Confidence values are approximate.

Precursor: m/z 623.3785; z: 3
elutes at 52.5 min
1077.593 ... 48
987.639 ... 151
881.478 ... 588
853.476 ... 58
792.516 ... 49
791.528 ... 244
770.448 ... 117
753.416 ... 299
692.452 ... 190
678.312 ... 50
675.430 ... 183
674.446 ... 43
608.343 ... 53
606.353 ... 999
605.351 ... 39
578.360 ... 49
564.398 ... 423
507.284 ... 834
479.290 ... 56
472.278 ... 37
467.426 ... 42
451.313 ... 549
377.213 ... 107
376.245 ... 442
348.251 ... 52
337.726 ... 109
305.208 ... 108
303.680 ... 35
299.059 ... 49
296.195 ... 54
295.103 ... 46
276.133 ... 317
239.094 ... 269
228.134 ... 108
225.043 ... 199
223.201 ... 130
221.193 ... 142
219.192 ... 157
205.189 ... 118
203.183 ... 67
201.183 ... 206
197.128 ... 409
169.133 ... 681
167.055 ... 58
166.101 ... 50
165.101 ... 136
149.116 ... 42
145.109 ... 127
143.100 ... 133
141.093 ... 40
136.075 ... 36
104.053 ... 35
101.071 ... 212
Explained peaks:
y1 +K[iTRAQ8plex] 451.313
y2 +L 564.398
y3 +Q 692.452
y4 +V 791.528
y6 +PV 987.639
b1 +[iTRAQ8plex]-A 376.245
b2 +M 507.284
b3 +V 606.353
b4 +F 753.416
b5 +Q 881.478
b7 +PV 1077.593
y3-H2O 674.446
y3-NH3 675.430
a1 348.251
a2 479.290
a3 578.360
a5 853.476
int(PV-CO) 169.133
int(PV) 197.128
int(FQ) 276.133
int(PVV) 296.195
Imm-Q 101.071
Imm-M 104.053
intact tag 305.208
Proposed peptide: [iTRAQ8plex]-AMVFQPVVQLK[iTRAQ8plex]
Probability correct: 99%
Competing matches: nothing close
Modified residues: an iTRAQ 8-plex tag on the N-terminus and an iTRAQ 8-plex tag on K11
Elemental formula: C73[13C]14H146N20[15N]2O20S
Theoretical neutral mass: 1867.1215 Da
Intensity explained: 72%
Cleavages seen: 9 of 10
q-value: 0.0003
Species: Ctenopharyngodon idella

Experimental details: enzyme=trypsin. These spectra were measured on Q Exactive.